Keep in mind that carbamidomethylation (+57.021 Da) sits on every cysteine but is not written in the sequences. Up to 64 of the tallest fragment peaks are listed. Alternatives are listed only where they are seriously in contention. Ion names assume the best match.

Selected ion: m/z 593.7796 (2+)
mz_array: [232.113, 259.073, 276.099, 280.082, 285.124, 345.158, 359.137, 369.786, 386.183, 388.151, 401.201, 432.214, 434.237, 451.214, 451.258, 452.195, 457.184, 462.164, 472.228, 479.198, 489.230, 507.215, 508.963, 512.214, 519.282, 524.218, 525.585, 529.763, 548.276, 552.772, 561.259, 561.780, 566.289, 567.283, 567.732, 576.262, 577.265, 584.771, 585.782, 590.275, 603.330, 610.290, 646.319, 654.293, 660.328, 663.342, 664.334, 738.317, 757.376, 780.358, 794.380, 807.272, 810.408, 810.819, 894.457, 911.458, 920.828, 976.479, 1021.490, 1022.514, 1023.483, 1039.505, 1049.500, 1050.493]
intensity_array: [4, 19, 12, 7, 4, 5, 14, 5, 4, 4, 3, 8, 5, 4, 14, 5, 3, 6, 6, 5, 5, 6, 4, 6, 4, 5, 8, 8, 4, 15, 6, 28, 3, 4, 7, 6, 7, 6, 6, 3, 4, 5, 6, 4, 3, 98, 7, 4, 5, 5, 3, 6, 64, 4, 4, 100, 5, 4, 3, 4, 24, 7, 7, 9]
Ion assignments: 259.073 b2-NH3+, 276.099 b2+, 359.137 b3-H2O+, 434.237 y3-NH3+, 451.258 y3+, 489.230 internal PDLY, 524.218 b4+, 548.276 y4-H2O+, 561.780 parent-CH4SO++, 566.289 y4+, 584.771 parent-H2O++, 646.319 y5-NH3+, 663.342 y5+, 810.408 y6+, 911.458 y7+, 1021.490 y8-H2O+, 1039.505 y8+
Hits:
1. M[Oxidation]QTFPDLYR (0.99)
Modified residues: oxidation on M1; Calculated monoisotopic mass: 1185.5488 Da; Precursor error: -3.5 ppm; Backbone bonds with an ion: 6 of 8; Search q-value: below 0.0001; From protein: Mitochondrial ornithine transporter 1 (SLC25A15, Q2KHW4); Measured neutral mass: 1185.545 Da; Residues whose order the peaks leave open: L7-R9

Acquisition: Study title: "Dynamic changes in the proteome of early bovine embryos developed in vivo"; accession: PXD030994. Species sampled: Bos taurus. Digestion of the proteins employed trypsin. Instrument | timsTOF Pro.